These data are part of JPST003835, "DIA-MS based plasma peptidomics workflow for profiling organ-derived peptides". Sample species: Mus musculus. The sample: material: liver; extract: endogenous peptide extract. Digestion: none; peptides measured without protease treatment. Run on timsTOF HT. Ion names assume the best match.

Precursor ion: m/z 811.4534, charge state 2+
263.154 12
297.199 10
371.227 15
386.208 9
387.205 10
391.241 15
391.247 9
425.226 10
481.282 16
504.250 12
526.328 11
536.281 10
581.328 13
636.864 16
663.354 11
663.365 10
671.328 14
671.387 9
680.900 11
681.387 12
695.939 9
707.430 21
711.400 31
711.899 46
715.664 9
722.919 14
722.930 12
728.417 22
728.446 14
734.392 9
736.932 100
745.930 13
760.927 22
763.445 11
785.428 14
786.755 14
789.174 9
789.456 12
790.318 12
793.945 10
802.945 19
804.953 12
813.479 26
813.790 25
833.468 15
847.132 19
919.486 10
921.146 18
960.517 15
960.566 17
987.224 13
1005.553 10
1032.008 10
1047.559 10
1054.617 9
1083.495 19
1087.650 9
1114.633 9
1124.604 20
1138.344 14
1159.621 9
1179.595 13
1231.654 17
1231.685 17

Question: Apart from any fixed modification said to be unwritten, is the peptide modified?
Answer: No, there is none to report.

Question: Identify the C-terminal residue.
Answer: Methionine, written M.

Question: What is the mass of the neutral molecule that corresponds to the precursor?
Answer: 1620.892 Da = 2 × (m/z − 1.00728).

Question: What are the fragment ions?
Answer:
  391.24 y3 +KLM
  960.57 y8
  711.40 y12²⁺
  760.93 y13²⁺ +V
  386.21 b4
  919.49 b8
  1047.56 b9 +Q
  1231.65 b11 +LA
  736.93 b13²⁺ +KL
  481.28 b5-H2O
  671.39 b12-H2O²⁺
  728.42 b13-NH3²⁺
  802.95 p-NH3²⁺
  711.90 y12²⁺ M+1

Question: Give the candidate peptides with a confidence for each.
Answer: TVGQLYKEQLAKLM (confidence 0.99)

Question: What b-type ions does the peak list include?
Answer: b4, b8, b9, b11 and b13.